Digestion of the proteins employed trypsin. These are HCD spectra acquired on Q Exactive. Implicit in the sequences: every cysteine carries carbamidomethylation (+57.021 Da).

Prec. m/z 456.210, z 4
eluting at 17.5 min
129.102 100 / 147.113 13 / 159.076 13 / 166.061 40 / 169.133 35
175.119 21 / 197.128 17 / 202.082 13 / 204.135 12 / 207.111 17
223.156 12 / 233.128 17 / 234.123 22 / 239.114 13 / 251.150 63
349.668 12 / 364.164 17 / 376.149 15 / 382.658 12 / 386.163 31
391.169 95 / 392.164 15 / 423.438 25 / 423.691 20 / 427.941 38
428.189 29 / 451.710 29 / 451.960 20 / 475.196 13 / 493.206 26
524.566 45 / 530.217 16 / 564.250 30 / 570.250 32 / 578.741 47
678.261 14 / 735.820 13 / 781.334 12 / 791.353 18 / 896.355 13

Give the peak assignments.
147.113 [y1], 204.135 [y2], 364.164 [y3], 493.206 [y4], 781.334 [y6], 391.169 [y6(2+)], 896.355 [y7], 530.217 [y8(2+)], 578.741 [y9(2+)], 386.163 [y9(3+)], 735.820 [y12(2+)], 524.566 [y13(3+)], 570.250 [y14(3+)], 427.941 [y14(4+)], 251.150 [b2], 129.102 [y1-H2O], 475.196 [y4-H2O], 382.658 [y6-NH3(2+)], 223.156 [a2], 451.710 [prec-H2O(4+)], 159.076 [TG internal], 239.114 [HT internal], 376.149 [PYD internal], 428.189 [y14(4+) isotope], 451.960 [prec-H2O(4+) isotope]

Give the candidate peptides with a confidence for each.
IHTGEKPYDCKECGK (0.99)